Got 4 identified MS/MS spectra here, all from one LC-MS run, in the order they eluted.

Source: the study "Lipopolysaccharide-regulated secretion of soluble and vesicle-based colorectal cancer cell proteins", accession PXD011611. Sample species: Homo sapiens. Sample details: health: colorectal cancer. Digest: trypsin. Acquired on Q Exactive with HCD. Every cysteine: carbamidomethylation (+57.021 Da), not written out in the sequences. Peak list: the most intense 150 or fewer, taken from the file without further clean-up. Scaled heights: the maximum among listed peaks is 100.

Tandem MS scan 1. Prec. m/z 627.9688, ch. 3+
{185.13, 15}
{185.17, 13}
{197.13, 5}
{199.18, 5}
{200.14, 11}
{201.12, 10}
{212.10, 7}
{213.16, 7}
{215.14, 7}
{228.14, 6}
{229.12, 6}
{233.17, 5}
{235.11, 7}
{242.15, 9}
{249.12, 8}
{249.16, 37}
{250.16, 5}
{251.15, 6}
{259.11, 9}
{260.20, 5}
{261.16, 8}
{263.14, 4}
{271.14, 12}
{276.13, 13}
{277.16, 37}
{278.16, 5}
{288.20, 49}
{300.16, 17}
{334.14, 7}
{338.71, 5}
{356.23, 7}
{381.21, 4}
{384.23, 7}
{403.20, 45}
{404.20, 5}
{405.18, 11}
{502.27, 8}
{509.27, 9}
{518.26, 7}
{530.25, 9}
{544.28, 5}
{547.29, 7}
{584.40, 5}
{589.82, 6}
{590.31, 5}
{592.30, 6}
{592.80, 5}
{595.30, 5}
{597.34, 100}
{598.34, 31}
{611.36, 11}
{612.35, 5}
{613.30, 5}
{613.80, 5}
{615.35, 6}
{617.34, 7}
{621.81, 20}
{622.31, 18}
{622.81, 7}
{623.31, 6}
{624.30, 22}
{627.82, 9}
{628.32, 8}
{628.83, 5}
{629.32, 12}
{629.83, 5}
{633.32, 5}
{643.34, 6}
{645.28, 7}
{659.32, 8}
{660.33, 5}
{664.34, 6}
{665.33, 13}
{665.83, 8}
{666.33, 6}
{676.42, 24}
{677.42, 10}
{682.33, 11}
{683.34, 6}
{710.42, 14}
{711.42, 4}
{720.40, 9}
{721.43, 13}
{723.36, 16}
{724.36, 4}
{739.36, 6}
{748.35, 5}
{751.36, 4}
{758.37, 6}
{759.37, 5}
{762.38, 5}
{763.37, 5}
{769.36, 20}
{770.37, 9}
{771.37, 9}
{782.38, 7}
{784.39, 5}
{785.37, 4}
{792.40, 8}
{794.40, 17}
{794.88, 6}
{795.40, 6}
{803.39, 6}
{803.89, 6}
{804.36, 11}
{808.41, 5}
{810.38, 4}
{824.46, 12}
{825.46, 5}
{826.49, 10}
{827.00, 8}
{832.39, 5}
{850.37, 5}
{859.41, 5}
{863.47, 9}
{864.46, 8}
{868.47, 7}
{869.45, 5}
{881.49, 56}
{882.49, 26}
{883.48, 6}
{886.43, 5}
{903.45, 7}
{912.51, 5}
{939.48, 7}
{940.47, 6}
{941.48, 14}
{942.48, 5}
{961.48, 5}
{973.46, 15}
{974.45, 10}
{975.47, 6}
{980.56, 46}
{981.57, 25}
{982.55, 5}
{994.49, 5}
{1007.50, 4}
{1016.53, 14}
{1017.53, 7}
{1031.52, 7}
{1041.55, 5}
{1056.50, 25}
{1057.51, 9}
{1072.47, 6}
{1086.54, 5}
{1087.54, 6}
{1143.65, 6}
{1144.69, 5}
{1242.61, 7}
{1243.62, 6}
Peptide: FQEFSPNYM(+15.99)GLEFKK via the M+1 peak, 85%
Cleavages seen: 7 of 14
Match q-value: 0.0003
Species: Homo sapiens
Precursor neutral mass: 1880.885 Da (M+1 peak)
Residues whose order the peaks leave open: F1-Q2, P6-N7, G10-K15
Matched peaks:
259.11 → b2-NH3
276.13 → b2
405.18 → b3
589.82 → y10-CH4SO++
613.30 → y10-NH3++
613.80 → y10-NH3++ isotope
621.81 → y10++
622.31 → y10++ isotope
622.81 → y10++ 2nd isotope
623.31 → y10++ 3rd isotope
665.33 → y11++
721.43 → y6
794.88 → y13-NH3++
803.39 → y13++
803.89 → y13++ isotope
850.37 → b7
868.47 → y7
1031.52 → y8
1242.61 → y10
1243.62 → y10 isotope

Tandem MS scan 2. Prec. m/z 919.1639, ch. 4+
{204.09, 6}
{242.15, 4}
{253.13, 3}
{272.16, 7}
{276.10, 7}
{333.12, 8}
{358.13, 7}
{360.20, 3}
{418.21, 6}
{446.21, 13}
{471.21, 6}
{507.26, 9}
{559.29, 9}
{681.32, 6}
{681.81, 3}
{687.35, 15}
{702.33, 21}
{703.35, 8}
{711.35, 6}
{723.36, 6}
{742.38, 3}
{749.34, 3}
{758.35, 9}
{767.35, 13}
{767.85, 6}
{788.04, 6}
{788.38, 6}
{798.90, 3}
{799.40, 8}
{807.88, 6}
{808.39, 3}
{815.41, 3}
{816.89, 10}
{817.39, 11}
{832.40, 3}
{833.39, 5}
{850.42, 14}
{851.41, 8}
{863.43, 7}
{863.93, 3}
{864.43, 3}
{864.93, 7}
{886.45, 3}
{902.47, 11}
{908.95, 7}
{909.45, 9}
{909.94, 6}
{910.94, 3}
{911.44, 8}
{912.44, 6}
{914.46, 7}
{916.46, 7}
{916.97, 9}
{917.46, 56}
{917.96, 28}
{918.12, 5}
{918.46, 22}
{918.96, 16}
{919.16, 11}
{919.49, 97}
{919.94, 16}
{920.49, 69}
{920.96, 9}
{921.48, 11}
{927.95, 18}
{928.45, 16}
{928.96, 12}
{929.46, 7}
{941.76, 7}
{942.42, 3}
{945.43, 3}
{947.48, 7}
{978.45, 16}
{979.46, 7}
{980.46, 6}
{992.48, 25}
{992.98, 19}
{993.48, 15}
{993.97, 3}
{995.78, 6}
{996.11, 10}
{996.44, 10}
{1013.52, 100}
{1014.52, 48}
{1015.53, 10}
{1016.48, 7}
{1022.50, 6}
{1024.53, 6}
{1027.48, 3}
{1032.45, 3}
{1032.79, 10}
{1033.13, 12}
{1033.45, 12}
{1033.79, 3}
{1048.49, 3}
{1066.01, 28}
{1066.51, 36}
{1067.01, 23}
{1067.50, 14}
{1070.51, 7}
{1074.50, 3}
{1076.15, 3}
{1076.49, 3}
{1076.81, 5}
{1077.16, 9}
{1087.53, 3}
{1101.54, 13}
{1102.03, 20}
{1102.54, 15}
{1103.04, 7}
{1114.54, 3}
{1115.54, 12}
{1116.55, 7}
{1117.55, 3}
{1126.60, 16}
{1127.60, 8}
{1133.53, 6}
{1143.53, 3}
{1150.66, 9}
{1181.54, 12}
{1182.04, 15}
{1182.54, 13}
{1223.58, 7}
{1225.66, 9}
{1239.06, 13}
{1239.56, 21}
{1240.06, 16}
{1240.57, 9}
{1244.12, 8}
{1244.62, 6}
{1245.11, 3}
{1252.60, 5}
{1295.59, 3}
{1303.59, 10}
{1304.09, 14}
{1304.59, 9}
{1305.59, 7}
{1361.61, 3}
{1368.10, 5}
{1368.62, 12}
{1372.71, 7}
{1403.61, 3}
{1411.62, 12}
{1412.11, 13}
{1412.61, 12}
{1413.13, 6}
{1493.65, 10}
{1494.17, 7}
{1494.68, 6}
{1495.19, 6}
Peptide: M(+15.99)QGLLQYSEEDCAFEEEIRPDGYNVYRSEK via the M+2 peak, 99%
Cleavages seen: 17 of 29
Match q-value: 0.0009
Species: Homo sapiens
Precursor neutral mass: 3672.626 Da (M+2 peak)
Residues whose order the peaks leave open: M1-Q2, E17-I18, R19-D21, G22-K30
Matched peaks:
276.10 → b2
333.12 → b3
446.21 → b4
559.29 → b5
687.35 → b6
742.38 → y12++
788.04 → y19+++
832.40 → b7-H2O
833.39 → b7-NH3
850.42 → b7
851.41 → b7 isotope
863.43 → y14++
863.93 → y14++ isotope
864.43 → y14++ 2nd isotope
927.95 → y15++
928.45 → y15++ isotope
992.48 → y16++
992.98 → y16++ isotope
993.48 → y16++ 2nd isotope
993.97 → y16++ 3rd isotope
995.78 → y24+++
996.11 → y24+++ isotope
996.44 → y24+++ 2nd isotope
1048.49 → b9-H2O
1066.01 → y17++
1066.51 → y17++ isotope
1067.01 → y17++ 2nd isotope
1076.15 → y26+++
1076.49 → y26+++ isotope
1101.54 → y18++
1115.54 → y9
1181.54 → y19++
1182.04 → y19++ isotope
1182.54 → y19++ 2nd isotope
1239.06 → y20++
1239.56 → y20++ isotope
1240.06 → y20++ 2nd isotope
1303.59 → y21++
1304.09 → y21++ isotope
1304.59 → y21++ 2nd isotope
1368.10 → y22++
1411.62 → y23++

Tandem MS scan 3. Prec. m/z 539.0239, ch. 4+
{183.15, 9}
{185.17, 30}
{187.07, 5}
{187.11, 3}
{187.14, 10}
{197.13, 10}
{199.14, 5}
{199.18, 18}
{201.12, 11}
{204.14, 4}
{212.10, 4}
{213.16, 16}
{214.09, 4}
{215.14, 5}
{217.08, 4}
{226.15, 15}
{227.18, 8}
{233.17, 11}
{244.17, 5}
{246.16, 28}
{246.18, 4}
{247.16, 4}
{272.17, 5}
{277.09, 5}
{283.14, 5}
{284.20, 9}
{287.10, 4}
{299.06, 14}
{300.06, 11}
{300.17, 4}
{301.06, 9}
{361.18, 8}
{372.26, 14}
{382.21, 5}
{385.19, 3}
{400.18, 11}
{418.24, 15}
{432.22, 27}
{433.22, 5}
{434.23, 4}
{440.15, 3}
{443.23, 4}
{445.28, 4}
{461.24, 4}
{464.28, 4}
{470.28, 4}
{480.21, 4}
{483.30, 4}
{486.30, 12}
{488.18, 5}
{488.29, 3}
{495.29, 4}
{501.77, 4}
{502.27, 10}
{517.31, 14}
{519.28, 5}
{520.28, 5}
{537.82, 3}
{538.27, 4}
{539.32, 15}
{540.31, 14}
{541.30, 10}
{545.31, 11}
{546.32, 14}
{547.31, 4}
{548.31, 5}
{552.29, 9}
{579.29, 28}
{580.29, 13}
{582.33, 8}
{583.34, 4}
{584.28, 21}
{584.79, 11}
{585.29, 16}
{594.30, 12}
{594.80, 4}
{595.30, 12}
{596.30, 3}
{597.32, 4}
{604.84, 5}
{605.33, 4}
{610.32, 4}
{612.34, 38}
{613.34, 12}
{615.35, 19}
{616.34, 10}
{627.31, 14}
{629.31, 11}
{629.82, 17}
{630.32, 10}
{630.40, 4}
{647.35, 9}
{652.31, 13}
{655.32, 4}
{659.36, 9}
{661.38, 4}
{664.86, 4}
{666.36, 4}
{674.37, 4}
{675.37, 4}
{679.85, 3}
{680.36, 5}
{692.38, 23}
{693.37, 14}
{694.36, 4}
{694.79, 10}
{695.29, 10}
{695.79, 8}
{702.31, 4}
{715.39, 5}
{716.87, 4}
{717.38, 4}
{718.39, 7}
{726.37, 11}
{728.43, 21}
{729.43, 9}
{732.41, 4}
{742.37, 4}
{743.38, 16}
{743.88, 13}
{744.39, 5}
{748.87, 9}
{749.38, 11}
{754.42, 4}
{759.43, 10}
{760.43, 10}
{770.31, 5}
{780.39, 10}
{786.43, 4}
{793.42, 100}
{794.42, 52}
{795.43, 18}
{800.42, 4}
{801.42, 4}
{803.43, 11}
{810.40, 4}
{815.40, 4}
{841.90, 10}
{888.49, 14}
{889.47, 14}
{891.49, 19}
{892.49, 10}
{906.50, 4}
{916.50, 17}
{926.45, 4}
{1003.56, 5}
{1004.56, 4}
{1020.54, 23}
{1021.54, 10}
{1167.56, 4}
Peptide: GIIWGEDTLM(+15.99)EYLENPKK via the M+1 peak, 98%
Cleavages seen: 11 of 17
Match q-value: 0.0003
Species: Homo sapiens
Precursor neutral mass: 2152.066 Da (M+1 peak)
Residues whose order the peaks leave open: G1-I3, G5-E6, T8-L9, P16-K18
Matched peaks:
284.20 → b3
372.26 → y3
461.24 → y11+++
470.28 → b4
486.30 → y4
501.77 → y8-H2O++
502.27 → y8-H2O++ isotope
552.29 → y9-CH4SO++
584.28 → y9++
615.35 → y5
716.87 → y12-CH4SO++
717.38 → y12-CH4SO++ isotope
728.43 → y6
748.87 → y12++
749.38 → y12++ isotope
841.90 → y14++
891.49 → y7
892.49 → y7 isotope
1020.54 → y8
1021.54 → y8 isotope
1167.56 → y9

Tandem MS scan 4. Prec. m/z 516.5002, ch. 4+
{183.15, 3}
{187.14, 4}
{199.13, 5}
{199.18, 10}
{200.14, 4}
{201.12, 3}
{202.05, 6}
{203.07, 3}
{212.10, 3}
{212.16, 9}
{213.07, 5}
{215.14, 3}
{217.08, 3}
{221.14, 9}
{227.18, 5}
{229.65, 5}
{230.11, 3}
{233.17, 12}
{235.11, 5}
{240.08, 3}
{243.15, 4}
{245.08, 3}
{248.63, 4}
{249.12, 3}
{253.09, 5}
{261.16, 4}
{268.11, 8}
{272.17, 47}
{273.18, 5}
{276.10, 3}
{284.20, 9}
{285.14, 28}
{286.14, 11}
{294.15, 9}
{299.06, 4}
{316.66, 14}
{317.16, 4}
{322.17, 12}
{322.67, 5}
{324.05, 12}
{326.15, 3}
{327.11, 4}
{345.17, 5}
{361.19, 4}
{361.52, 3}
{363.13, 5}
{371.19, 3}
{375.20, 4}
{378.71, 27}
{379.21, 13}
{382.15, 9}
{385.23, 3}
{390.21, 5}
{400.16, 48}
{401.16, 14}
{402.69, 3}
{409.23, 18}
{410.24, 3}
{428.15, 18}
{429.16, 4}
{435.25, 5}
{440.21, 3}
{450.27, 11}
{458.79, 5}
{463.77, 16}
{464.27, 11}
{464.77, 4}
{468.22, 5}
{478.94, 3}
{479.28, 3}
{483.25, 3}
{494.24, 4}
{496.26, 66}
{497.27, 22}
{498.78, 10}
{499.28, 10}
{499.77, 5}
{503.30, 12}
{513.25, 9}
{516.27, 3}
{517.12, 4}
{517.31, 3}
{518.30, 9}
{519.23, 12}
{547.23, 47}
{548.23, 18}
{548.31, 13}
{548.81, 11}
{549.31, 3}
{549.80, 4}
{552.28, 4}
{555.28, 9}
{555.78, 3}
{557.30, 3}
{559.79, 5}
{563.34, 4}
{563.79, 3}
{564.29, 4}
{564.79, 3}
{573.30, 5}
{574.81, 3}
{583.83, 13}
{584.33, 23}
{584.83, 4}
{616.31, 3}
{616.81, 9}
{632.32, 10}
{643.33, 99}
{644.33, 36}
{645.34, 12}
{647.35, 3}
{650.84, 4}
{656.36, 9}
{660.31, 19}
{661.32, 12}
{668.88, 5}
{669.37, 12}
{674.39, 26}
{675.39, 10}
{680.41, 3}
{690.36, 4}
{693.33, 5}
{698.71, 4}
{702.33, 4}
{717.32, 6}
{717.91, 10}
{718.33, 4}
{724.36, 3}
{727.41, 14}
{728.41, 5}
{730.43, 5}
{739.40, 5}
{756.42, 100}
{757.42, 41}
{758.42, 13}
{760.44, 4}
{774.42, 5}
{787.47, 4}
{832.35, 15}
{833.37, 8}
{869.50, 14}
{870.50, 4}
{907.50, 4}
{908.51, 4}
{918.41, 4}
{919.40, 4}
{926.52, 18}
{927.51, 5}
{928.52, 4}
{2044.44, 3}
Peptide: FHDFLGDSW(+31.99)GILFSHPR, 90%
Cleavages seen: 13 of 16
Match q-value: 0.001
Species: Homo sapiens
Precursor neutral mass: 2061.972 Da
Residues whose order the peaks leave open: F1-H2, G6-D7, P16-R17
Matched peaks:
199.18 → internal-IL-CO
203.07 → internal-DS
227.18 → internal-IL
233.17 → internal-FL-CO
235.11 → internal-FS
248.63 → y4++
253.09 → internal-HD
261.16 → internal-FL
272.17 → y2
273.18 → y2 isotope
284.20 → internal-GIL
285.14 → b2
286.14 → internal-LGD
322.17 → y5++
322.67 → y5++ isotope
363.13 → internal-SW(+31.99)G
378.71 → y6++
379.21 → y6++ isotope
382.15 → b3-H2O
400.16 → b3
401.16 → b3 isotope
409.23 → y3
410.24 → y3 isotope
435.25 → y7++
463.77 → y8++
464.27 → y8++ isotope
464.77 → y8++ 2nd isotope
496.26 → y4
497.27 → y4 isotope
513.25 → internal-HDFL
519.23 → a4
547.23 → b4
548.23 → b4 isotope
555.28 → y14+++
563.79 → y9-H2O++
564.29 → y9-NH3++
564.79 → y9-NH3++ isotope
616.31 → y10++
632.32 → a5
643.33 → y5
644.33 → y5 isotope
645.34 → y5 2nd isotope
660.31 → b5
661.32 → b5 isotope
693.33 → y12-H2O++
702.33 → y12++
739.40 → y6-NH3
756.42 → y6
757.42 → y6 isotope
758.42 → y6 2nd isotope
869.50 → y7
870.50 → y7 isotope
908.51 → y8-H2O
919.40 → b8
926.52 → y8